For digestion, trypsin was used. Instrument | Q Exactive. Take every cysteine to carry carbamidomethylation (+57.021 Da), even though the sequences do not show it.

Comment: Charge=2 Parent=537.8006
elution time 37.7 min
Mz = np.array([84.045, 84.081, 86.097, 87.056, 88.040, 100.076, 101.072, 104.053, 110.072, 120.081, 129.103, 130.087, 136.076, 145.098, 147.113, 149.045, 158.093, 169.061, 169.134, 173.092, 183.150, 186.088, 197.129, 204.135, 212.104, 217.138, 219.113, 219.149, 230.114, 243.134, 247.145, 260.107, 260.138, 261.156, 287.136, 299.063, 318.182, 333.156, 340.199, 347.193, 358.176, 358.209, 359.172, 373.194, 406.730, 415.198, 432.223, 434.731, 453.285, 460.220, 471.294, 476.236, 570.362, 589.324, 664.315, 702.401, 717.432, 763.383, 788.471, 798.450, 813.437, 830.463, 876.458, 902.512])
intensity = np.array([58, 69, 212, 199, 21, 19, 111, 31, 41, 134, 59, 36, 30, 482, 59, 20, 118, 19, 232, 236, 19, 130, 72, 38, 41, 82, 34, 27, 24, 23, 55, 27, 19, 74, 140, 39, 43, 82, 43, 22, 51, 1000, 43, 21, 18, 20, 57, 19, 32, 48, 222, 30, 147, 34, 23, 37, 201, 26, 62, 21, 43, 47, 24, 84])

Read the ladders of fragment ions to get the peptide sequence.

The 2+ precursor ion, m/z 537.8006, has neutral mass 1073.587 Da.

y-ion ladder, read starting at the C-terminus, from H2O plus a proton (19.018):
y1 147.113: +128.095 = K
y2 204.135: +57.022 = G
y3 261.156: +57.021 = G
y4 358.209: +97.053 = P
y5 471.294: +113.085 = L/I
y6 570.362: +99.068 = V
y7 717.432: +147.070 = F
y8 788.471: +71.039 = A
y9 902.512: +114.041 = N
Going from the last y ion to the whole peptide (MH+): 172.08 = a mass that would fit A + T

Start at 1.007 (a proton) and follow the b series from the N-terminus:
b2 173.092: +172.085 = a mass that would fit A + T
b3 287.136: +114.044 = N
b4 358.176: +71.040 = A

These singly charged ions give only part of the sequence: [172.085 Da]NAFVLPGGK. L = Leu or Ile.

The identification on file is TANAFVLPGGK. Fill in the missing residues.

172.085: TA, 172.085 by calculation
Whole peptide: calculated 1073.587 Da, measured 1073.587.

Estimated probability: 0.99
What each peak is: 84.08 -> imm K-NH3 | 86.10 -> imm L/I | 87.06 -> imm N | 120.08 -> imm F | 129.10 -> y1-H2O | 130.09 -> y1-NH3 | 145.10 -> a2 | 147.11 -> y1 | 158.09 -> int(AN-CO) | 173.09 -> b2 | 186.09 -> int(AN) | 204.14 -> y2 | 212.10 -> int(PGG) | 219.11 -> int(AF) | 219.15 -> int(FV-CO) | 247.15 -> int(FV) | 261.16 -> y3 | 287.14 -> b3 | 318.18 -> int(AFV) | 333.16 -> int(NAF) | 340.20 -> y4-H2O | 358.18 -> b4 | 358.21 -> y4 | 432.22 -> int(NAFV) | 471.29 -> y5 | 570.36 -> y6 | 717.43 -> y7 | 788.47 -> y8 | 902.51 -> y9